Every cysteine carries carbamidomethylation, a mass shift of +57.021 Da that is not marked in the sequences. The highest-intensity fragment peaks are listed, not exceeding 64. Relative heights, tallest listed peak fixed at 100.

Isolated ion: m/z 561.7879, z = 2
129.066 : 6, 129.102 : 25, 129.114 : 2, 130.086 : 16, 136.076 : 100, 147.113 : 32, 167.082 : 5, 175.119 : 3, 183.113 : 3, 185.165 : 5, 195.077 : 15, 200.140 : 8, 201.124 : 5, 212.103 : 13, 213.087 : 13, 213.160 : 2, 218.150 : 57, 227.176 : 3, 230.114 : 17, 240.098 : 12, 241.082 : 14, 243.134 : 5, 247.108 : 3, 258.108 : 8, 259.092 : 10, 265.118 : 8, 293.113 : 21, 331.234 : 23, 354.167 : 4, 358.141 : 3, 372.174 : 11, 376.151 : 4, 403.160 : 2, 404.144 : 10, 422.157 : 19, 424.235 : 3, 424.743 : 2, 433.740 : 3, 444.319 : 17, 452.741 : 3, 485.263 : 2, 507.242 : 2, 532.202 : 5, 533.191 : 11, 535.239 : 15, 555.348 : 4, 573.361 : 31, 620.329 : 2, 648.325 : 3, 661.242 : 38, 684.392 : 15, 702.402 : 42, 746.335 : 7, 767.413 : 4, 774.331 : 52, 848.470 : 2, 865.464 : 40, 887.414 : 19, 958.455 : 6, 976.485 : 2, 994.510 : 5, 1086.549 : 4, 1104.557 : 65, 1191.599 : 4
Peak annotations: 136.076 = immonium Y; 218.150 = y2; 774.331 = b6-18; 702.402 = y6; 865.464 = y7; 661.242 = b5-18; 147.113 = y1; 573.361 = y5; 129.102 = y1-18; 331.234 = y3; 293.113 = internal EY; 887.414 = b7-18; 422.157 = internal EYE; 230.114 = a2; 444.319 = y4; 130.086 = y1-17; 684.392 = y6-18; 535.239 = internal YEQ[+0.9840]L; 241.082 = b2-17; 240.098 = b2-18; 533.191 = b4-17; 372.174 = internal EQ[+0.9840]L; 404.144 = b3-17; 259.092 = internal EQ[+0.9840]; 265.118 = internal EY-28; 258.108 = b2; 200.140 = y2-18; 958.455 = b8-18; 201.124 = y2-17; 532.202 = b4-18; 994.510 = y8; 243.134 = internal Q[+0.9840]L; 354.167 = internal EQ[+0.9840]L-18; 227.176 = internal LI; 424.235 = y7-18^2+; 403.160 = b3-18; 485.263 = internal EQ[+0.9840]LI
Call: QEYEQ[+0.9840]LIAK
Est. probability: 99%
Modified residues: deamidation on Q5
Calculated mass: 1121.5605 Da
Precursor error: +0.7 ppm
Matched intensity: 79%
Taxon: Homo sapiens

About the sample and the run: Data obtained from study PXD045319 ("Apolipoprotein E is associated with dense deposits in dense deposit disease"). Sample species: Homo sapiens. Sample conditions: material: laser-microdissected glomeruli (FFPE kidney biopsy). Digested with trypsin.